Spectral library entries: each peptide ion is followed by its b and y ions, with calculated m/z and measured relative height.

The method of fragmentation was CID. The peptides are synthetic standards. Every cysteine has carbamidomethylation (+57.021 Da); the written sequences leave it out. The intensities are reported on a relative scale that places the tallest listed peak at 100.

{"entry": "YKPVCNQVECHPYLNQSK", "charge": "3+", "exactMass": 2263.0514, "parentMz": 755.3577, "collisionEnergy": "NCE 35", "peak_list": [[292.166,4,"b2"],[425.227,1,"y7^2+"],[573.772,1,"y9^2+"],[708.313,4,"b11^2+"],[808.878,2,"y13^2+"],[849.446,7,"y7"],[888.893,6,"y14^2+"],[890.419,3,"b7"],[938.427,2,"y15^2+"],[986.954,100,"y16^2+"],[989.487,2,"b8"]]}

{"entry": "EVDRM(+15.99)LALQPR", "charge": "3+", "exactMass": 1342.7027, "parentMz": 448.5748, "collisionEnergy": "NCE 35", "peak_list": [[257.161,11,"y4^2+"],[272.172,23,"y2"],[292.679,7,"y5^2+"],[349.221,3,"y6^2+"],[380.687,4,"b6^2+"],[400.230,29,"y3"],[416.205,10,"b7^2+"],[472.747,4,"b8^2+"],[500.790,1,"y8^2+"],[513.314,100,"y4"],[536.776,3,"b9^2+"],[558.303,7,"y9^2+"],[584.352,32,"y5"],[585.303,10,"b10^2+"],[697.436,3,"y6"]]}

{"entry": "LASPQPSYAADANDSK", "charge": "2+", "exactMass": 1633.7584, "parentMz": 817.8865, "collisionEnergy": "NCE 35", "peak_list": [[463.215,2,"y4"],[497.272,8,"b5"],[534.252,7,"y5"],[569.754,4,"y11^2+"],[633.784,2,"y12^2+"],[649.279,6,"y6"],[681.357,2,"b7"],[682.310,100,"y13^2+"],[720.316,7,"y7"],[725.826,74,"y14^2+"],[791.353,11,"y8"],[844.420,3,"b8"],[915.457,2,"b9"],[954.416,4,"y9"],[986.494,2,"b10"],[1041.448,2,"y10"],[1101.521,3,"b11"],[1138.501,74,"y11"],[1172.558,1,"b12"],[1266.560,2,"y12"],[1286.601,1,"b13"],[1363.612,5,"y13"],[1401.628,4,"b14"],[1450.645,1,"y14"]]}

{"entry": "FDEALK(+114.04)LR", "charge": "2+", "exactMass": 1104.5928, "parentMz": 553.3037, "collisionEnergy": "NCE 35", "peak_list": [[175.119,7,"y1"],[263.103,27,"b2"],[288.203,34,"y2"],[322.216,2,"y4^2+"],[357.735,2,"y5^2+"],[392.145,15,"b3"],[409.706,1,"b6^2+"],[422.256,11,"y6^2+"],[463.182,23,"b4"],[466.248,1,"b7^2+"],[479.769,11,"y7^2+"],[530.341,100,"y3"],[576.266,15,"b5"],[643.425,55,"y4"],[714.462,38,"y5"],[818.404,19,"b6"],[843.505,27,"y6"],[931.488,13,"b7"],[958.532,7,"y7"]]}

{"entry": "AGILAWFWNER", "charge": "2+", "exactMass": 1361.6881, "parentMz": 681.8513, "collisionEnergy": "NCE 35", "peak_list": [[242.150,7,"b3"],[304.162,5,"y2"],[355.234,10,"b4"],[376.180,1,"y5^2+"],[418.204,21,"y3"],[426.271,27,"b5"],[469.219,4,"y6^2+"],[504.738,3,"y7^2+"],[561.280,12,"y8^2+"],[604.284,42,"y4"],[612.350,36,"b6"],[617.822,16,"y9^2+"],[646.333,11,"y10^2+"],[751.352,66,"y5"],[759.419,28,"b7"],[937.432,100,"y6"],[945.498,18,"b8"],[1008.469,51,"y7"],[1059.541,5,"b9"],[1121.553,11,"y8"],[1188.584,4,"b10"]]}